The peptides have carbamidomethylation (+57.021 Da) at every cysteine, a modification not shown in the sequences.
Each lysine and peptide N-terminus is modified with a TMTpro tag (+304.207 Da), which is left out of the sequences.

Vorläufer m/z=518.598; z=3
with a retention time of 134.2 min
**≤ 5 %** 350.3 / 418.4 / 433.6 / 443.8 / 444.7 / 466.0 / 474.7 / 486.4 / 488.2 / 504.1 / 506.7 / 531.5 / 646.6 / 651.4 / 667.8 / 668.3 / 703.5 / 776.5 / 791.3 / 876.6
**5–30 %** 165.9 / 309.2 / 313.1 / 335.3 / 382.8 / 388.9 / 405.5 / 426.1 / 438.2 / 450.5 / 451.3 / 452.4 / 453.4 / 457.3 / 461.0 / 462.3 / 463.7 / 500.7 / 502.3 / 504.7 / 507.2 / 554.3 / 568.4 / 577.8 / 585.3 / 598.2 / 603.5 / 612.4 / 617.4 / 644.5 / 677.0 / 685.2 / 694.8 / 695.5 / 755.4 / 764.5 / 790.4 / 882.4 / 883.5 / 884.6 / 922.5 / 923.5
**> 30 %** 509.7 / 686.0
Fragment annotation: y1 at 165.9 | y2 at 313.1 | y7 at 790.4 | b1 at 418.4 | b4 at 617.4 | b5 at 764.5 | b5²⁺ at 382.8 | b6²⁺ at 426.1 | b9²⁺ at 577.8 | b11²⁺ at 694.8 | y5-H2O at 598.2 | b7-H2O²⁺ at 461.0 | b10-H2O²⁺ at 612.4 | b11-H2O²⁺ at 686.0 | y7+i at 791.3
Candidates, best first:
- LAGAFSSDTSFF, probability 90%
Formula: C66[13C]7H105N13[15N]2O22
Theoretical neutral mass: 1552.7734 Da
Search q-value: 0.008
Protein match: Rab3 GTPase-activating protein catalytic subunit (Rab3gap1, Q80UJ7)
Position in protein: 970-981
Taxon: Mus musculus
Stretches of unproven order: A2-A4, S7-T9

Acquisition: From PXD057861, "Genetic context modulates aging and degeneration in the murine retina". Species of origin: Mus musculus. Digestion: trypsin. Fragmentation by CID; spectra measured on Orbitrap Eclipse. Low-resolution MS/MS; allow 0.5 m/z on fragment masses.